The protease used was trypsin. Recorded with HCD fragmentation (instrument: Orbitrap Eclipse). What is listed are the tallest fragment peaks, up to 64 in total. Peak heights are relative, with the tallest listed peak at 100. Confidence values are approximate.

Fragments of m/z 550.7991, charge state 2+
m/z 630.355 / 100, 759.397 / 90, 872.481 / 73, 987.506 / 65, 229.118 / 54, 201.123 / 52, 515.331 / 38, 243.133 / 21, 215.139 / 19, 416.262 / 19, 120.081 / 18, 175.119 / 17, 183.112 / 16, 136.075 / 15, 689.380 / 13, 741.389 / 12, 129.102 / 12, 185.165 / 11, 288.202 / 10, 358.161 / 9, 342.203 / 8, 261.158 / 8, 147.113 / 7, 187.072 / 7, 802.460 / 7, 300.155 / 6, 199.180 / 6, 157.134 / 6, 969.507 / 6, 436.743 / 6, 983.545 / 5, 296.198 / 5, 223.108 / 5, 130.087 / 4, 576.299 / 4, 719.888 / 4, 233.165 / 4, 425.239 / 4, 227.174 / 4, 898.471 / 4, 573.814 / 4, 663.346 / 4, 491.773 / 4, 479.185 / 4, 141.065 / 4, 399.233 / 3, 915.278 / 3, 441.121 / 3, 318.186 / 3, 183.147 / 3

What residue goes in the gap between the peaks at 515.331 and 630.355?
The step is 115.024; aspartate (D) has residue mass 115.027 and matches it.

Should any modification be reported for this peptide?
No, none.

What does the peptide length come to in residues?
Length: 9 residues.

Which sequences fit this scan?
LDLEDVQLR
Match confidence: firm
Competing matches: n/a

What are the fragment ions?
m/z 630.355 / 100 y5+, 759.397 / 90 y6+, 872.481 / 73 y7+, 987.506 / 65 y8+, 229.118 / 54 b2+, 201.123 / 52 a2+, 515.331 / 38 y4+, 243.133 / 21 LE internal, 215.139 / 19 LE-CO internal, 416.262 / 19 y3+, 120.081 / 18 ?, 175.119 / 17 y1+, 183.112 / 16 ?, 136.075 / 15 ?, 689.380 / 13 ?, 741.389 / 12 y6-H2O+, 129.102 / 12 ?, 185.165 / 11 ?, 288.202 / 10 y2+, 358.161 / 9 DLE internal, 342.203 / 8 b3+, 261.158 / 8 ?, 147.113 / 7 ?, 187.072 / 7 ?, 802.460 / 7 ?, 300.155 / 6 ?, 199.180 / 6 ?, 157.134 / 6 ?, 969.507 / 6 y8-H2O+, 436.743 / 6 y7++, 983.545 / 5 ?, 296.198 / 5 ?, 223.108 / 5 ?, 130.087 / 4 ?, 576.299 / 4 ?, 719.888 / 4 ?, 233.165 / 4 ?, 425.239 / 4 ?, 227.174 / 4 ?, 898.471 / 4 ?, 573.814 / 4 ?, 663.346 / 4 ?, 491.773 / 4 ?, 479.185 / 4 ?, 141.065 / 4 ?, 399.233 / 3 y3-NH3+, 915.278 / 3 ?, 441.121 / 3 ?, 318.186 / 3 ?, 183.147 / 3 ?

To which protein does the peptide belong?
Structural maintenance of chromosomes protein (Smc4, A0A8C2MZE3), residues 391 to 399.

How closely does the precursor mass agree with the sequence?
Theoretical m/z = 550.8009, thus error = -3.4 ppm.

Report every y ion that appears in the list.
y1, y2, y3, y4, y5, y6, y7 and y8.

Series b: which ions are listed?
b2 and b3.